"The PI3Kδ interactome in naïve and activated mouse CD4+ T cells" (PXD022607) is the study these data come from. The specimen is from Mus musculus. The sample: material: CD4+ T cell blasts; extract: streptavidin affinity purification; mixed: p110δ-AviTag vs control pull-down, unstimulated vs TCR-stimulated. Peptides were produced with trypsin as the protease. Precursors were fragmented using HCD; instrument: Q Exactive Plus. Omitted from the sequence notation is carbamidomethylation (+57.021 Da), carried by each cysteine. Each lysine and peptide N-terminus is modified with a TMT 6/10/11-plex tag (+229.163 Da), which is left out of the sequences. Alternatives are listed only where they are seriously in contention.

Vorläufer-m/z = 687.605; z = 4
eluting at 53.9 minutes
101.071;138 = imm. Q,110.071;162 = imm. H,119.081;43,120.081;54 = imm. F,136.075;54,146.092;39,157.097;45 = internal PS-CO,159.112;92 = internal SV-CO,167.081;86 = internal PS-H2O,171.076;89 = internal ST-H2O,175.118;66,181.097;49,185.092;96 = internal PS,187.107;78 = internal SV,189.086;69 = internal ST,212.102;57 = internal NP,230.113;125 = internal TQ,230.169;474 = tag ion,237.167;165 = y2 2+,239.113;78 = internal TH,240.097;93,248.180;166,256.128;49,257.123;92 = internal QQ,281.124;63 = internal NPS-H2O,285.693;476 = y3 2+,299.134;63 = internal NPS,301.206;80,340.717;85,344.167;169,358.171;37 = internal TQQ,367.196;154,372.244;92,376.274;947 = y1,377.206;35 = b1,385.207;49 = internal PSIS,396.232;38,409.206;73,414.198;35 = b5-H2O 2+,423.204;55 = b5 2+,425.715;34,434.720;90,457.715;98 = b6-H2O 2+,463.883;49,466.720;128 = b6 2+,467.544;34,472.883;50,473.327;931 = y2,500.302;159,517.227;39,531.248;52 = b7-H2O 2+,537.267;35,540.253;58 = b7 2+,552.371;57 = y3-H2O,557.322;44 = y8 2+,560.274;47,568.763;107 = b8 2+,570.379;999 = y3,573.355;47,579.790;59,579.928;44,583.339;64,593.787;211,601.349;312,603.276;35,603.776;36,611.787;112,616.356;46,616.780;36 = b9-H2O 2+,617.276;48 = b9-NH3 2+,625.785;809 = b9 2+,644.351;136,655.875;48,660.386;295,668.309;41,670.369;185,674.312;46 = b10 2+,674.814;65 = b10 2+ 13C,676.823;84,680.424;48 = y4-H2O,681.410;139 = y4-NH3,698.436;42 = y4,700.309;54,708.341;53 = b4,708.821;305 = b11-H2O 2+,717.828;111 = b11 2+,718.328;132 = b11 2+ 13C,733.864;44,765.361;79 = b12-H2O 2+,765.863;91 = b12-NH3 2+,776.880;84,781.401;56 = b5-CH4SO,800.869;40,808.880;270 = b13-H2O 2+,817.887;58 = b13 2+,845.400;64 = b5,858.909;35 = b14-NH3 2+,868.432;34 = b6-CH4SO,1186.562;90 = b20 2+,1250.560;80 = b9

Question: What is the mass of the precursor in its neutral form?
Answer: With 1.00728 as the proton mass, (m/z − 1.00728) × 4 = 2746.391 Da.

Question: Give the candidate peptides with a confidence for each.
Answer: M(+15.99)ETTHSFGNPSISVSTQQPPK - 0.99

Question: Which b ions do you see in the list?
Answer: b1, b4, b5, b6, b7, b8, b9, b10, b11, b13 and b20.

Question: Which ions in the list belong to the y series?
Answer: y1, y2, y3, y4 and y8.

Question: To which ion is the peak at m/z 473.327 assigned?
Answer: m/z 473.327 is identified as y2, representing the last 2 residues (PK), charge 1+.